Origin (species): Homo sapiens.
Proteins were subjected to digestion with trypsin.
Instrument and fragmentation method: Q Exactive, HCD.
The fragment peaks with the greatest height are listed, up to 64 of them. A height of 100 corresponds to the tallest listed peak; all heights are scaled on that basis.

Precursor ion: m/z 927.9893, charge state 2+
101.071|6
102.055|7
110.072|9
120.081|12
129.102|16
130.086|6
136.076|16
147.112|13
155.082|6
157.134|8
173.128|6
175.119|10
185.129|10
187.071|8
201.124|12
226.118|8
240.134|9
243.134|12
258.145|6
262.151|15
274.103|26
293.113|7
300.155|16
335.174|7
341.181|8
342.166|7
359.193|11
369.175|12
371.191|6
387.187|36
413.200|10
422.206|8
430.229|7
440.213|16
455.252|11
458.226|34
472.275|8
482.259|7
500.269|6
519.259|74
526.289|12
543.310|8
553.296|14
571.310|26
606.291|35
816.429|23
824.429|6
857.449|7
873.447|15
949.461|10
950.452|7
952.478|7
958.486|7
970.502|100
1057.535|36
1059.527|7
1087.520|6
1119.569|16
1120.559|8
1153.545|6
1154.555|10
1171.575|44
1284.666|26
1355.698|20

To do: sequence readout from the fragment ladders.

Since the precursor at m/z 927.9893 has charge 2+, its neutral mass is 1853.964 Da.

y series read C-terminus first; origin at water plus a proton (19.018):
y1 147.112: +128.094 = K
y3 335.174: +188.062 = possibly G + M, or S + T (order not shown)
y4 422.206: +87.032 = S
y5 519.259: +97.053 = P
y6 606.291: +87.032 = S
y8 816.429: +210.138 = possibly L/I + P (order not shown)
y9 873.447: +57.018 = G
y10 970.502: +97.055 = P
y11 1057.535: +87.033 = S
y12 1171.575: +114.040 = N
y13 1284.666: +113.091 = L/I
y14 1355.698: +71.032 = A
Last y ion to whole peptide (MH+): 499.27 = an unread stretch

b-ion ladder, read starting at the N-terminus, from a single proton (1.007):
b2 201.124: +200.117 = possibly L/I + S, or T + V (order not shown)
b3 258.145: +57.021 = G
b4 387.187: +129.042 = E
b5 500.269: +113.082 = L/I
b6 571.310: +71.041 = A

That gives <gap 200.117>GELALNSPG<gap 210.138>SPS<gap 188.062>K; these steps do not settle the rest. Read L as L or I.

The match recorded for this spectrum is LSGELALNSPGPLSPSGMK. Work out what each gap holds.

200.117: LS, 200.116 by calculation
210.138: PL, 210.137 by calculation
188.062: GM, 188.062 by calculation
Its calculated mass is 1853.956 Da, and the precursor gives 1853.964.

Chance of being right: 0.99
Peaks accounted for: [(147.112, "y1"), (335.174, "y3"), (422.206, "y4"), (519.259, "y5"), (606.291, "y6"), (816.429, "y8"), (873.447, "y9"), (970.502, "y10"), (1057.535, "y11"), (1171.575, "y12"), (1284.666, "y13"), (1355.698, "y14"), (201.124, "b2"), (258.145, "b3"), (387.187, "b4"), (500.269, "b5"), (571.310, "b6"), (129.102, "y1-H2O"), (130.086, "y1-NH3"), (1154.555, "y12-NH3"), (240.134, "b3-H2O"), (369.175, "b4-H2O"), (482.259, "b5-H2O"), (553.296, "b6-H2O"), (1119.569, "b12-NH3"), (173.128, "a2"), (359.193, "a4"), (472.275, "a5"), (543.310, "a6"), (155.082, "int. PG"), (157.134, "int. LA-CO"), (185.129, "int. LA"), (187.071, "int. GE"), (243.134, "int. EL"), (274.103, "int. SGE"), (300.155, "int. GEL"), (371.191, "int. GELA"), (102.055, "imm E")]